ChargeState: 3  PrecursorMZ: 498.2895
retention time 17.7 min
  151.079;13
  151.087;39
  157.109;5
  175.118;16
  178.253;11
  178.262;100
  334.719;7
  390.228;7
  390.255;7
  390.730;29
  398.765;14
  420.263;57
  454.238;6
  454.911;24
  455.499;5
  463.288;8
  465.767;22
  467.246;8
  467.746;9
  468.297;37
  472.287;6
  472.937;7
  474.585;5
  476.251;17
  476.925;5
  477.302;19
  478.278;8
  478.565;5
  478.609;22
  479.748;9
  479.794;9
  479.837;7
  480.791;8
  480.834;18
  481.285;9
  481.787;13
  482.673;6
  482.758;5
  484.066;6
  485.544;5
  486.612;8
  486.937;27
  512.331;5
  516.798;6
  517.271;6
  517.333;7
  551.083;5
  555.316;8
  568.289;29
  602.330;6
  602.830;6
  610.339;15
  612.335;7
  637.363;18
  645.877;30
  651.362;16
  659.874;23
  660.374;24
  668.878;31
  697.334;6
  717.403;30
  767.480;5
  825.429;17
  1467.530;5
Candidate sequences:
- RLNKRKEYMVR (prob. 99%)
Modified residues: none
Calculated mass: 1491.8456 Da
Precursor mass error: +0.7 ppm
Share of listed intensity explained: 25%
Backbone bonds with an ion: 9 of 10
Source protein: Ribonuclease kappa (RNASEK, Q6P5S7)
Taxon: Homo sapiens
Observed mass: 1491.847 Da
Residues the ladder does not order: Y8-M9
Fragment matches:
  151.079;13 unassigned
  151.087;39 unassigned
  157.109;5 y1-H2O+
  175.118;16 y1+
  178.253;11 unassigned
  178.262;100 unassigned
  334.719;7 b5++
  390.228;7 unassigned
  390.255;7 b6-NH3++
  390.730;29 unassigned
  398.765;14 b6++
  420.263;57 unassigned
  454.238;6 unassigned
  454.911;24 unassigned
  455.499;5 unassigned
  463.288;8 b7++
  465.767;22 unassigned
  467.246;8 unassigned
  467.746;9 unassigned
  468.297;37 unassigned
  472.287;6 unassigned
  472.937;7 unassigned
  474.585;5 unassigned
  476.251;17 unassigned
  476.925;5 unassigned
  477.302;19 unassigned
  478.278;8 unassigned
  478.565;5 unassigned
  478.609;22 unassigned
  479.748;9 unassigned
  479.794;9 unassigned
  479.837;7 unassigned
  480.791;8 unassigned
  480.834;18 unassigned
  481.285;9 unassigned
  481.787;13 unassigned
  482.673;6 unassigned
  482.758;5 y7-NH3++
  484.066;6 unassigned
  485.544;5 unassigned
  486.612;8 unassigned
  486.937;27 unassigned
  512.331;5 b4+
  516.798;6 unassigned
  517.271;6 unassigned
  517.333;7 unassigned
  551.083;5 unassigned
  555.316;8 y8++
  568.289;29 y4+
  602.330;6 unassigned
  602.830;6 unassigned
  610.339;15 b9++
  612.335;7 y9++
  637.363;18 unassigned
  645.877;30 unassigned
  651.362;16 b10-NH3++
  659.874;23 b10++
  660.374;24 b10++ isotope
  668.878;31 y10++
  697.334;6 y5+
  717.403;30 unassigned
  767.480;5 unassigned
  825.429;17 y6+
  1467.530;5 unassigned

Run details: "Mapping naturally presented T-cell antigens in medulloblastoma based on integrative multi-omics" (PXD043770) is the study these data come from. Derived from Homo sapiens. The sample: material: brain tumor tissue; clinical group: medulloblastoma; extract: HLA class I immunoprecipitation (W6/32). The samples were not digested with a protease. Peptides were fragmented with CID and the spectra were recorded on Orbitrap Fusion Lumos.